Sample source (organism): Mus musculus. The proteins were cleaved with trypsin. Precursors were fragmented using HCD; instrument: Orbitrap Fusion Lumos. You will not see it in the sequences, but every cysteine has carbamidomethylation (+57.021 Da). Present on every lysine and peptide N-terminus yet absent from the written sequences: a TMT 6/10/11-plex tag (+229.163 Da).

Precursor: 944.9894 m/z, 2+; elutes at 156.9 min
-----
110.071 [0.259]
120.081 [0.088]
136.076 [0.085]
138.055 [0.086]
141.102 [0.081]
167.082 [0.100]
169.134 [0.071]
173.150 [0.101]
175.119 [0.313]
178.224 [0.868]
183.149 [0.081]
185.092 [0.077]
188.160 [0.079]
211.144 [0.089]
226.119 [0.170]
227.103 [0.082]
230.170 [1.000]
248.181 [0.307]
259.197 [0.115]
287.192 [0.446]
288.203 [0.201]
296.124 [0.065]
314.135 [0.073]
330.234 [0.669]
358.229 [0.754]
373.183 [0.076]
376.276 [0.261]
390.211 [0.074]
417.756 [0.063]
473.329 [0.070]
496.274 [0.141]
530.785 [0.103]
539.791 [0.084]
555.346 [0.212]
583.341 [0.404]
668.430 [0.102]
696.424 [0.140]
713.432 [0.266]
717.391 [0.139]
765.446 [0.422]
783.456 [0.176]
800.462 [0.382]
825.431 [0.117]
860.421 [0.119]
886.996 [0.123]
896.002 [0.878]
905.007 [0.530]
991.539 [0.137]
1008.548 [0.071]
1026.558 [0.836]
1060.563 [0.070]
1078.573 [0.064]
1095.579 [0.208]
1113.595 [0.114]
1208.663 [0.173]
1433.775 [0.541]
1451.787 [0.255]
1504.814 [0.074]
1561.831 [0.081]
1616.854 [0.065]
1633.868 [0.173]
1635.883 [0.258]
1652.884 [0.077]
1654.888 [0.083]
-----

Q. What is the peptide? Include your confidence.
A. GAPQLS[+79.9663]PESPLLSGAR
Est. probability: 0.99

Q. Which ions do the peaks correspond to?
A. 167.082 -> internal-SP-H2O, 175.119 -> y1, 183.149 -> internal-PL-CO, 185.092 -> internal-SP, 211.144 -> internal-PL, 226.119 -> internal-PQ, 227.103 -> internal-PE, 230.170 -> cleaved tag, 259.197 -> a1, 287.192 -> b1, 296.124 -> internal-PES-H2O, 314.135 -> internal-PES, 330.234 -> a2, 358.229 -> b2, 373.183 -> y4-NH3, 390.211 -> y4, 555.346 -> a4, 583.341 -> b4, 668.430 -> a5, 696.424 -> b5, 713.432 -> y7, 717.391 -> y14-H3PO4++, 765.446 -> b6-H3PO4, 800.462 -> y8, 896.002 -> precursor-H3PO4++, 991.539 -> b8-H3PO4, 1008.548 -> y10-H2O, 1026.558 -> y10, 1078.573 -> b9-H3PO4, 1095.579 -> y11-H3PO4, 1208.663 -> y12-H3PO4, 1433.775 -> y14-H3PO4, 1504.814 -> y15-H3PO4

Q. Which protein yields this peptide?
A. Max-like protein X (Mlx, O08609), residues 40 to 55.